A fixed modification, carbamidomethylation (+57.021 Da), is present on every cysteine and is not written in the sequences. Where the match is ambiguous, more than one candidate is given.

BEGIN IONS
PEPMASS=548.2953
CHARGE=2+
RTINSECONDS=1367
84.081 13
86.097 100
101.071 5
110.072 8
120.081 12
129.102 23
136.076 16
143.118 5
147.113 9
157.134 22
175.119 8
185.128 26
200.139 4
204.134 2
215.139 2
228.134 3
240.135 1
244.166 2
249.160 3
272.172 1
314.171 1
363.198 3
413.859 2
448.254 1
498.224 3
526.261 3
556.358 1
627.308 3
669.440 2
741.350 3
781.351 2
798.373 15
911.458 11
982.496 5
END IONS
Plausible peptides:
* IALGNTYSTR [firm, 99%]
Theoretical neutral mass: 1094.5720 Da
Mass error: +3.7 ppm
Backbone bonds with an ion: 8 of 9
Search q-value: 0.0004
Fragment assignments:
L/I immonium	86.097
Y immonium	136.076
a2	157.134
y1	175.119
b2	185.128
y3	363.198
y4	526.261
y5	627.308
y6	741.350
y7-NH3	781.351
y7	798.373
y8	911.458
y9	982.496

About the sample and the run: Proteins were cut into peptides with trypsin. The data come from Q Exactive HF.